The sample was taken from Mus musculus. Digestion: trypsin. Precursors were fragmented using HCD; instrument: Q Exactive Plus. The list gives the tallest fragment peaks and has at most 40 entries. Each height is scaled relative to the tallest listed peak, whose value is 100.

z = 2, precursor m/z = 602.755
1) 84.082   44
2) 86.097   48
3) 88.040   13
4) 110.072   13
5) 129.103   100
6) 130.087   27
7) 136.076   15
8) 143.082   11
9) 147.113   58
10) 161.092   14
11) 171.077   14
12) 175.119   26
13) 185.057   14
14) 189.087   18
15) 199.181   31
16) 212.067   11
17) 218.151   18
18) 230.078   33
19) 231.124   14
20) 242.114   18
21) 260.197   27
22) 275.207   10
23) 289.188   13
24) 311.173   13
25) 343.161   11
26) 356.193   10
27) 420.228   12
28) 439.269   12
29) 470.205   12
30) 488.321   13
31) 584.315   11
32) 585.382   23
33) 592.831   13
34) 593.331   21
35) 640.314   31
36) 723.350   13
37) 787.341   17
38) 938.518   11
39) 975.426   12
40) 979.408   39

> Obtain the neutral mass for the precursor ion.
1203.495 Da, i.e. (m/z − 1.00728) × 2.

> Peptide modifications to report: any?
Yes. Modification(s): oxidation on M5.

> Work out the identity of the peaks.
84.082 is imm K-NH3, 88.040 is a1, 129.103 is y1-H2O, 130.087 is y1-NH3, 136.076 is imm Y, 147.113 is y1, 212.067 is b2-H2O, 218.151 is y2, 230.078 is b2, 289.188 is y3, 420.228 is y4, 640.314 is y6, 723.350 is y7-CH4SO, 975.426 is y9

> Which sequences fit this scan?
DNSTM(+15.99)GYMAAK 99%

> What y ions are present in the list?
y1, y2, y3, y4, y6 and y9.

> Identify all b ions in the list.
b2.

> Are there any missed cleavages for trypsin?
None present.